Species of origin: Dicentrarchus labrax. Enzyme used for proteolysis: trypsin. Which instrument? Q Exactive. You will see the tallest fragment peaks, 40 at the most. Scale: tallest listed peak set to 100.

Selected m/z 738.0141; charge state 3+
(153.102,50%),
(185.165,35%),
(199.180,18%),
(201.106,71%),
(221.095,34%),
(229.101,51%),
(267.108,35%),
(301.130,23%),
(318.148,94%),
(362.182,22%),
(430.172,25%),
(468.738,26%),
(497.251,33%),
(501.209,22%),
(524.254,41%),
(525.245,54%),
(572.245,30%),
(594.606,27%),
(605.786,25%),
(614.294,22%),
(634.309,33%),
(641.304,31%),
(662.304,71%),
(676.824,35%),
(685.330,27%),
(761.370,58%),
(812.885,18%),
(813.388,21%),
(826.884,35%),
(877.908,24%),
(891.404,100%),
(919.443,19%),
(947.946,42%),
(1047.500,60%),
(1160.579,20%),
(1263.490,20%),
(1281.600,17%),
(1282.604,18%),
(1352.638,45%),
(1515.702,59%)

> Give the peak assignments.
221.095 y2+
318.148 y3+
525.245 b4+
662.304 b5+
761.370 b6+
919.443 b8+
1047.500 b9+
524.254 b9++
605.786 b10++
1281.600 b11+
641.304 b11++
1352.638 b12+
676.824 b12++
1515.702 b13+
826.884 b14++
891.404 b15++
947.946 b16++
497.251 a4+
634.309 a5+
201.106 int(PM-CO)
229.101 int(PM)
267.108 int(HE)
301.130 int(YH)
430.172 int(YHE)
501.209 int(AYHE)
1282.604 b11+ isotope

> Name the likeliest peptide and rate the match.
[Gln->pyro-Glu]-QIYHHVTGQYAAYHELPMA
Match probability: 99%
Other possibilities: none found

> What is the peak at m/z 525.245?
m/z 525.245 is identified as b4+, representing the first 4 residues (QIYH), charge 1+.

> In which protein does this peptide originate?
Deoxyribose-phosphate aldolase (A0A8P4KMP5), residues 319 to 337; number of other genes with the same peptide: 6.

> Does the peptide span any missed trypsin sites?
No missed sites.

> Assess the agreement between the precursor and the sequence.
By calculation the m/z is 738.0142, which means an error of -0.1 ppm.